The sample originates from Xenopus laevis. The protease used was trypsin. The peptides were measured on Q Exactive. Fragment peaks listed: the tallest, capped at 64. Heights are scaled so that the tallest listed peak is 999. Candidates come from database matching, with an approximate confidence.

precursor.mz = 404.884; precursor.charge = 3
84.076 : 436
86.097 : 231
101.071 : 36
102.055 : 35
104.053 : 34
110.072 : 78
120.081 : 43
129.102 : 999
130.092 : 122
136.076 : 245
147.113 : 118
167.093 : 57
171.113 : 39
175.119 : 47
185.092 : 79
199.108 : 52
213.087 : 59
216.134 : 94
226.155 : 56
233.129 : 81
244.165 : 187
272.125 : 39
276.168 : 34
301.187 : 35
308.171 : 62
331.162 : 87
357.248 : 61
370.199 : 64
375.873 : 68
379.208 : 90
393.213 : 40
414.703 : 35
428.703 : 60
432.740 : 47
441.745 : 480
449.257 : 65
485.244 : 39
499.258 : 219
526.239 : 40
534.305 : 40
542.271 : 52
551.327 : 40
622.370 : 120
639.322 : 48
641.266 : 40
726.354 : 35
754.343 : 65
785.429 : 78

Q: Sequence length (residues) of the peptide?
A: 10 residues.

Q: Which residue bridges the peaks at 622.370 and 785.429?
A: Delta = 163.059; match: tyrosine (Y) (residue mass 163.063).

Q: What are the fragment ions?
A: 147.113 (y1 +K), 244.165 (y2 +P), 357.248 (y3 +L), 551.327 (y4 +H(cam)), 276.168 (y4^2), 622.370 (y5 +A), 785.429 (y6 +Y), 393.213 (y6^2), 441.745 (y7^2 +P), 499.258 (y8^2 +D), 375.873 (y9^3 +K), 216.134 (b2 +SK), 331.162 (b3 +D), 428.703 (b7^2), 485.244 (b8^2 +L), 129.102 (y1-H2O), 226.155 (y2-H2O), 534.305 (y4-NH3), 199.108 (b2-NH3), 185.092 (internal-DP-CO), 213.087 (internal-DP), 308.171 (internal-H(cam)L), 379.208 (internal-AH(cam)L), 526.239 (internal-PYAH(cam)), 542.271 (internal-YAH(cam)L), 639.322 (internal-PYAH(cam)L), 86.097 (imm L/I), 110.072 (imm H), 136.076 (imm Y)

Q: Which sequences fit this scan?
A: SKDPYAH(cam)LPK 90%